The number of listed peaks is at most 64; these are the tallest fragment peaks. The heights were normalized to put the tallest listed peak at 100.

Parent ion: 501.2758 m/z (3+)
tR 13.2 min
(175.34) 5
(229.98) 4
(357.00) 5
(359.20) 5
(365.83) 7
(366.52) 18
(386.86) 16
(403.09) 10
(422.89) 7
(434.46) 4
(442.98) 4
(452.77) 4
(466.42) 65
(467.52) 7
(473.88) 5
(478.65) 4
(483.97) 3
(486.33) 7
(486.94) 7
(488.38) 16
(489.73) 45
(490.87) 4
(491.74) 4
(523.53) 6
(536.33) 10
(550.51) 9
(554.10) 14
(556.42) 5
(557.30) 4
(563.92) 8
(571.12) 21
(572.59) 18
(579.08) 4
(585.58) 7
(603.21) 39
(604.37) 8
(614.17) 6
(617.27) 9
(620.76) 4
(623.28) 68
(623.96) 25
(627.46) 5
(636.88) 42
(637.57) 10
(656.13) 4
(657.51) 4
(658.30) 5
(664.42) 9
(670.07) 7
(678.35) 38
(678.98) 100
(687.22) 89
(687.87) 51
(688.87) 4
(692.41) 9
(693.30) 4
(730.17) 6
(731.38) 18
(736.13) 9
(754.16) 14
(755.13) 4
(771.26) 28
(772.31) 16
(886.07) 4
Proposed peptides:
#1 KQAQDSIKDEAIR (99%)
Modified residues: none
Error: +10.6 ppm
Protein: Small ribosomal subunit protein uS2 (rpsB, A0A2T5IKB4)
Protein positions: 74-86
Organism: Trichococcus patagoniensis
Order taken from the database: A3-D5, A11-I12
Peak assignments:
(175.34) 5 unknown
(229.98) 4 unknown
(357.00) 5 unknown
(359.20) 5 y3
(365.83) 7 unknown
(366.52) 18 y6++
(386.86) 16 unknown
(403.09) 10 unknown
(422.89) 7 y7++
(434.46) 4 unknown
(442.98) 4 unknown
(452.77) 4 unknown
(466.42) 65 y8++
(467.52) 7 unknown
(473.88) 5 unknown
(478.65) 4 unknown
(483.97) 3 unknown
(486.33) 7 unknown
(486.94) 7 unknown
(488.38) 16 y4
(489.73) 45 unknown
(490.87) 4 unknown
(491.74) 4 unknown
(523.53) 6 unknown
(536.33) 10 unknown
(550.51) 9 unknown
(554.10) 14 b5-NH3
(556.42) 5 unknown
(557.30) 4 unknown
(563.92) 8 unknown
(571.12) 21 b5
(572.59) 18 b10++
(579.08) 4 unknown
(585.58) 7 unknown
(603.21) 39 y5
(604.37) 8 y5 iso1
(614.17) 6 unknown
(617.27) 9 unknown
(620.76) 4 unknown
(623.28) 68 y11++
(623.96) 25 unknown
(627.46) 5 unknown
(636.88) 42 unknown
(637.57) 10 unknown
(656.13) 4 unknown
(657.51) 4 unknown
(658.30) 5 b6
(664.42) 9 b12++
(670.07) 7 unknown
(678.35) 38 unknown
(678.98) 100 unknown
(687.22) 89 y12++
(687.87) 51 unknown
(688.87) 4 unknown
(692.41) 9 unknown
(693.30) 4 unknown
(730.17) 6 unknown
(731.38) 18 y6
(736.13) 9 unknown
(754.16) 14 unknown
(755.13) 4 unknown
(771.26) 28 b7
(772.31) 16 b7 iso1
(886.07) 4 unknown

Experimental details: Organism(s): Trichococcus patagoniensis. Experimental condition: strain: DSM 18806T; material: cells; treatment: growth at 0 °C; extract: French press lysate, in-gel tryptic digest; fraction: gel slice c. The digesting enzyme was trypsin. Spectra from LTQ Orbitrap, fragmentation method CID. Low-resolution MS/MS; allow 0.5 m/z on fragment masses.